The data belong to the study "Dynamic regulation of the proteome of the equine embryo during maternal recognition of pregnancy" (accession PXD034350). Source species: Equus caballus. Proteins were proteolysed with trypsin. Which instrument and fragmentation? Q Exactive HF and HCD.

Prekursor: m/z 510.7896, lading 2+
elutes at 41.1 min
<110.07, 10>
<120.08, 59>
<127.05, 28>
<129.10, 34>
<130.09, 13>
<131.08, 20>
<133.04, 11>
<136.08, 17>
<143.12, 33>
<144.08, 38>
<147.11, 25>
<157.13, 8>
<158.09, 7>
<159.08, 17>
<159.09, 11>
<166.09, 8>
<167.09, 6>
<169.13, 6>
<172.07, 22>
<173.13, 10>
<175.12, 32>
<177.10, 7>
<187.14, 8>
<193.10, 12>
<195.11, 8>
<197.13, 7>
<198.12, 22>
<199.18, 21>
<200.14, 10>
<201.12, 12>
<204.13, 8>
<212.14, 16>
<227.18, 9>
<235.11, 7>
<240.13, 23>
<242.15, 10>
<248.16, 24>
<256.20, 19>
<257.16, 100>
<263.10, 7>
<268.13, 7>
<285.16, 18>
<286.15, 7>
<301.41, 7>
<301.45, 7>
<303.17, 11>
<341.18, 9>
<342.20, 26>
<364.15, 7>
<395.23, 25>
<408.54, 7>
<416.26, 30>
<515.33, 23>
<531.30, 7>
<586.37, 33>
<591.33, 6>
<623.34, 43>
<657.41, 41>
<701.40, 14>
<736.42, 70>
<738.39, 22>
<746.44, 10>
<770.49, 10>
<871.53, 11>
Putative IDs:
* [+57.0215]-NILIDFTK 0.85
Modified residues: carbamidomethylation on the N-terminus | Molecular formula: C47H77N11O14 | Theoretical neutral mass: 1019.5651 Da | Precursor mass error: -0.5 ppm | Share of listed intensity explained: 43% | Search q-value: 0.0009 | Precursor neutral mass: 1019.565 Da | Residues the ladder does not order: I4-D5
Ions assigned:
<110.07, 10> (?)
<120.08, 59> (immonium F)
<127.05, 28> (?)
<129.10, 34> (y1-18)
<130.09, 13> (y1-17)
<131.08, 20> (?)
<133.04, 11> (?)
<136.08, 17> (?)
<143.12, 33> (?)
<144.08, 38> (a1)
<147.11, 25> (y1)
<157.13, 8> (?)
<158.09, 7> (?)
<159.08, 17> (?)
<159.09, 11> (?)
<166.09, 8> (?)
<167.09, 6> (?)
<169.13, 6> (?)
<172.07, 22> (b1)
<173.13, 10> (?)
<175.12, 32> (?)
<177.10, 7> (?)
<187.14, 8> (?)
<193.10, 12> (?)
<195.11, 8> (?)
<197.13, 7> (?)
<198.12, 22> (?)
<199.18, 21> (?)
<200.14, 10> (?)
<201.12, 12> (?)
<204.13, 8> (?)
<212.14, 16> (?)
<227.18, 9> (?)
<235.11, 7> (?)
<240.13, 23> (?)
<242.15, 10> (?)
<248.16, 24> (y2)
<256.20, 19> (?)
<257.16, 100> (a2)
<263.10, 7> (?)
<268.13, 7> (b2-17)
<285.16, 18> (b2)
<286.15, 7> (?)
<301.41, 7> (?)
<301.45, 7> (?)
<303.17, 11> (?)
<341.18, 9> (?)
<342.20, 26> (internal LID)
<364.15, 7> (internal DFT)
<395.23, 25> (y3)
<408.54, 7> (?)
<416.26, 30> (?)
<515.33, 23> (?)
<531.30, 7> (?)
<586.37, 33> (?)
<591.33, 6> (?)
<623.34, 43> (y5)
<657.41, 41> (?)
<701.40, 14> (?)
<736.42, 70> (y6)
<738.39, 22> (?)
<746.44, 10> (?)
<770.49, 10> (?)
<871.53, 11> (?)